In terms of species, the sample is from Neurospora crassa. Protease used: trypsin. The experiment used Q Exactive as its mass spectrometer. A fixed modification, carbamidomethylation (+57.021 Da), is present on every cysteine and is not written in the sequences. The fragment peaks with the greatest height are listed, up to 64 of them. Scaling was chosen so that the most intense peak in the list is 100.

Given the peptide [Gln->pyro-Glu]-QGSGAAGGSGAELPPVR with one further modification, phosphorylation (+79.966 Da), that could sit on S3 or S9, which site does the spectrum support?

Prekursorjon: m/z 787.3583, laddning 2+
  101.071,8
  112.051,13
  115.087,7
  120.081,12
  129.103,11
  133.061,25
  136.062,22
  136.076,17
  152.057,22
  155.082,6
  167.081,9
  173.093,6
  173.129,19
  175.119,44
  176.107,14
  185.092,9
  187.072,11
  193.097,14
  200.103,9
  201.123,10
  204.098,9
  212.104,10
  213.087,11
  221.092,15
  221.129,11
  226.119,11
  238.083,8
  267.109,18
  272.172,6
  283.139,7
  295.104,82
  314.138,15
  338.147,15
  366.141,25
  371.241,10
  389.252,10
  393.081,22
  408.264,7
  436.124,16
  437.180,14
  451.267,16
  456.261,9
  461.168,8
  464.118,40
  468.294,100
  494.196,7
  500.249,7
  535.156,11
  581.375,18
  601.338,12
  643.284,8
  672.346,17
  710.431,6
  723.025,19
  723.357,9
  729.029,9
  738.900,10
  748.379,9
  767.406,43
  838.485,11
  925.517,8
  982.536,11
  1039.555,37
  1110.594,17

[Gln->pyro-Glu]-QGS[Phospho]GAAGGSGAELPPVR, modified at S3. It is S3, and not S9, that fits b4 at 393.081, b5 at 464.118 and y11 at 1039.555.

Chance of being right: 90%
Marked peaks:
y4: 468.29
b4-H3PO4: 295.10
y1: 175.12
b5: 464.12
y11: 1039.56
b5-H3PO4: 366.14
b4: 393.08
y5: 581.38
y12: 1110.59
y4-NH3: 451.27
a5: 436.12
b6-H3PO4: 437.18
y8: 838.49
b6: 535.16
y10: 982.54
y3: 371.24
int. GAA: 200.10
b3-H3PO4: 238.08
immonium Q: 101.07
y9: 925.52
b7-H3PO4: 494.20